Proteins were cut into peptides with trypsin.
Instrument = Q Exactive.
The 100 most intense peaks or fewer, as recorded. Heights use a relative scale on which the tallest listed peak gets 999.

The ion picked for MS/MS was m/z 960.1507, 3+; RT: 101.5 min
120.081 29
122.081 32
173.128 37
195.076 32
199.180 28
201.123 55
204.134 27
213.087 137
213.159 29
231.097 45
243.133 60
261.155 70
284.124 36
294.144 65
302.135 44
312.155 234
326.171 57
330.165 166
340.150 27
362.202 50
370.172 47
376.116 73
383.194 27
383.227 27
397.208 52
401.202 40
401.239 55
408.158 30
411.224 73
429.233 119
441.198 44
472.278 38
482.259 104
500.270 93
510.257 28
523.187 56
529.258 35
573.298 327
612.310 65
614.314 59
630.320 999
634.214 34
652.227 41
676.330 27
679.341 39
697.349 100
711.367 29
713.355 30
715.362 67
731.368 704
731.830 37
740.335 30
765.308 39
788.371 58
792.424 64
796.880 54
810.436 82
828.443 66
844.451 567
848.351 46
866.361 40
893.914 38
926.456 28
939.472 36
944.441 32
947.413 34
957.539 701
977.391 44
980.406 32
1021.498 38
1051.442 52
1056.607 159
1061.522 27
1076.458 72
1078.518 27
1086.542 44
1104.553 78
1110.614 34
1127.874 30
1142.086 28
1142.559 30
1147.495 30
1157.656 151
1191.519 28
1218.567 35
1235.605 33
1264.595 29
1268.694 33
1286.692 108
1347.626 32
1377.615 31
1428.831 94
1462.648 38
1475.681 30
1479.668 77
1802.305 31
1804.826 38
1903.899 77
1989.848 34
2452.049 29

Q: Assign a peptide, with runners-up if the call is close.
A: ETVVANTIEFMEDIETVIITGPNTGGK
Reliability: 99%

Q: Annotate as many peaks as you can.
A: 120.081 (imm(F)) | 173.128 (TV-CO internal) | 201.123 (TV internal) | 204.134 (y2) | 213.087 (b2-H2O) | 213.159 (VI internal) | 231.097 (b2) | 243.133 (IE internal) | 261.155 (y3) | 312.155 (b3-H2O) | 330.165 (b3) | 362.202 (y4) | 370.172 (TGPN internal) | 376.116 (MED internal) | 401.239 (a4) | 408.158 (EFM internal) | 411.224 (b4-H2O) | 429.233 (b4) | 472.278 (a5) | 482.259 (b5-H2O) | 500.270 (b5) | 523.187 (FMED internal) | 573.298 (y6) | 612.310 (y7-H2O) | 614.314 (b6) | 630.320 (y7) | 697.349 (b7-H2O) | 713.355 (y8-H2O) | 715.362 (b7) | 731.368 (y8) | 810.436 (b8-H2O) | 828.443 (b8) | 844.451 (y9) | 939.472 (b9-H2O) | 957.539 (y10) | 1056.607 (y11) | 1086.542 (b10-H2O) | 1104.553 (b10) | 1157.656 (y12) | 1218.567 (b11-NH3) | 1235.605 (b11) | 1268.694 (y13-H2O) | 1286.692 (y13) | 1462.648 (b13-NH3) | 1479.668 (b13) | 1804.826 (b16-H2O) | 1903.899 (b17-H2O)

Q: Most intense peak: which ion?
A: Peak at m/z 630.320, assigned y7: the last 7 residues (GPNTGGK), charge 1+.

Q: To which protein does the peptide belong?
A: Endonuclease MutS2 (mutS2, Q9ZEH5), residues 253 to 279; the same sequence is also encoded elsewhere (other genes: 2).

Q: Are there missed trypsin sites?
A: Zero.

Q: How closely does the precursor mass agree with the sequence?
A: A theoretical m/z of 960.1512 puts the error at -0.5 ppm.